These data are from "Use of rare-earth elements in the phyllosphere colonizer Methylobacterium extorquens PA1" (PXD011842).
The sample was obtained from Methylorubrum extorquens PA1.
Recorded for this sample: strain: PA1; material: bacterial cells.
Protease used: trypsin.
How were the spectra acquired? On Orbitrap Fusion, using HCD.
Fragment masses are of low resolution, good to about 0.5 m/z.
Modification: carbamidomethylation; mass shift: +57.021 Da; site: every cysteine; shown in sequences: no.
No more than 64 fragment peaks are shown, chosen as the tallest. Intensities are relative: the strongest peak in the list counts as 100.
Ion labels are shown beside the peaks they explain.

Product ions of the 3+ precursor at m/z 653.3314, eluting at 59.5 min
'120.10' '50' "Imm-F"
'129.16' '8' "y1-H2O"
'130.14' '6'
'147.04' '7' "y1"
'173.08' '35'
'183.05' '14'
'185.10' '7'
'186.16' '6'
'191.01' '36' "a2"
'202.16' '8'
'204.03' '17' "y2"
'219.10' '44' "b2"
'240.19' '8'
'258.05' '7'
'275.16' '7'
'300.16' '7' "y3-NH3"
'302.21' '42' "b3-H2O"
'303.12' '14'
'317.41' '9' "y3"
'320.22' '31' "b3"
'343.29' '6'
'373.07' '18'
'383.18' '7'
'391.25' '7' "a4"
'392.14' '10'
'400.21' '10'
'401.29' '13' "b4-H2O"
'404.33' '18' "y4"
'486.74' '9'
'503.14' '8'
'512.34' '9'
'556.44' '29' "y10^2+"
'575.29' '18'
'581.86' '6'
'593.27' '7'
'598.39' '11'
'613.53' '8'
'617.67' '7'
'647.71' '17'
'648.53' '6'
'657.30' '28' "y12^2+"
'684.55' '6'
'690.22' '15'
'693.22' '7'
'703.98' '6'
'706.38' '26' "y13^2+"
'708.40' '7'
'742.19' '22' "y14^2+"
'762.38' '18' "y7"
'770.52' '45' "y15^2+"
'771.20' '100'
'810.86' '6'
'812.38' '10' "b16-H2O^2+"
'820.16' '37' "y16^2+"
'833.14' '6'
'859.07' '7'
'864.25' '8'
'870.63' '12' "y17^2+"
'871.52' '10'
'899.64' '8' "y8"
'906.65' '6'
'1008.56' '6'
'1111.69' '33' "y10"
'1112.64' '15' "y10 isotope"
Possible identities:
- FATVGAVSNPDHMNISLGK, probability 99%
Modifications: none
Molecular formula: C85H136N24O27S
Theoretical neutral mass: 1956.9727 Da
Bond coverage: 13 of 18
Observed mass: 1956.972 Da